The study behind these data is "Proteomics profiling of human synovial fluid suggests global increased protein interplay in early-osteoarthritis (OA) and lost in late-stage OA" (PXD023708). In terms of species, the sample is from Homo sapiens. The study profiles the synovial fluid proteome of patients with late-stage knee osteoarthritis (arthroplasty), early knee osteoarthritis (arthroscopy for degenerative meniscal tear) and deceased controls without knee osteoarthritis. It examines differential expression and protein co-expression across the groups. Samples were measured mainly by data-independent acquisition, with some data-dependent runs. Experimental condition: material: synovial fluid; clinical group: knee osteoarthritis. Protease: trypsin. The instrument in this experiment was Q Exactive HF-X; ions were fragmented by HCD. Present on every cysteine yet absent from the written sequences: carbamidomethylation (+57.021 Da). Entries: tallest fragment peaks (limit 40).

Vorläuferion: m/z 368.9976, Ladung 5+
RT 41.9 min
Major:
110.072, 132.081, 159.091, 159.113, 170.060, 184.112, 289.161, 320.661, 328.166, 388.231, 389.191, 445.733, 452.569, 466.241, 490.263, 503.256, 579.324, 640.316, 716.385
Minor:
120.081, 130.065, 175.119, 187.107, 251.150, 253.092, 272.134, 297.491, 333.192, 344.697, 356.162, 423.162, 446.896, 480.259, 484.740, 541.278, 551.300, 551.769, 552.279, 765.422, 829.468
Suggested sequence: WSVLPRPDLHHDVNR
Match probability: 99%
Formula: C82H125N27O22; Calculated mass: 1839.9492 Da; Precursor mass error: +1.3 ppm; Explained intensity: 70%; Neutral mass: 1839.952 Da; Order taken from the database: W1-V3, P5-R6, P7-D8
Peak assignments: imm H 110.072 | imm W 159.091 | internal-SV-CO 159.113 | y1 175.119 | internal-SV 187.107 | internal-LH 251.150 | internal-HD 253.092 | y2-NH3 272.134 | y2 289.161 | y7^3 297.491 | y5^2 320.661 | y3 388.231 | y6^2 389.191 | y7^2 445.733 | y11^3 452.569 | internal-PRPD 466.241 | y12^3 490.263 | y4 503.256 | y9^2 551.769 | internal-PRPDL 579.324 | y5 640.316 | internal-PRPDLH 716.385